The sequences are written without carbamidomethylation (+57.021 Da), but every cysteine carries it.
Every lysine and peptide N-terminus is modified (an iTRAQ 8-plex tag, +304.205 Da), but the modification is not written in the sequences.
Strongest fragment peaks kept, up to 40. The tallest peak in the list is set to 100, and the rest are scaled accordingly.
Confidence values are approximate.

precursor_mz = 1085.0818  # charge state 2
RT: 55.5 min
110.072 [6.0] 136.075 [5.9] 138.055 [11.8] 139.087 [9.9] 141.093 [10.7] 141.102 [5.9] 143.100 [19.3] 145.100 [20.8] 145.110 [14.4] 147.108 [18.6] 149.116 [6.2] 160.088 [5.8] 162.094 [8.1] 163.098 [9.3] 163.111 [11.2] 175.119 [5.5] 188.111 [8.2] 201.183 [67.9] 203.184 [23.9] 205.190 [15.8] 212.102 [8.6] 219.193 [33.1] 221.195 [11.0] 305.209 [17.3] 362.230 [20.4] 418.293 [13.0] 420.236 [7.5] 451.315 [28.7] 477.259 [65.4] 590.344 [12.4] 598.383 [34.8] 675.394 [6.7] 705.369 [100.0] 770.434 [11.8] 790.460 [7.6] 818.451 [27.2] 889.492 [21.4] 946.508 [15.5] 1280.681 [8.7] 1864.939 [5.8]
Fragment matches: y1 at 451.315, y2 at 598.383, y4 at 770.434, y9 at 1280.681, b1 at 362.230, b2 at 477.259, b3 at 590.344, b4 at 705.369, b5 at 818.451, b6 at 889.492, b7 at 946.508, a5 at 790.460, internal PN at 212.102, tag ion at 305.209
Rank 1: GDLDIAGPNLEGDFK
P(correct): 99%
Alternatives: none close
Molecular formula: C82[13C]14H153N23[15N]2O31
Monoisotopic mass: 2168.1575 Da
Precursor mass error: -3.9 ppm
Cleavages seen: 10 of 14
Protein match: Neuroblast differentiation-associated protein AHNAK (AHNAK, Q09666)
Protein's organism: Homo sapiens
Neutral mass: 2168.149 Da
Order not shown by the fragments: P8-E11, G12-D13

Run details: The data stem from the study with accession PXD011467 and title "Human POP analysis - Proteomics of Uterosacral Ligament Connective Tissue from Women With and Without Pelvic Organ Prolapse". Species sampled: Homo sapiens. Recorded for this sample: material: uterosacral ligament connective tissue. Protease: trypsin. MS used: Q Exactive.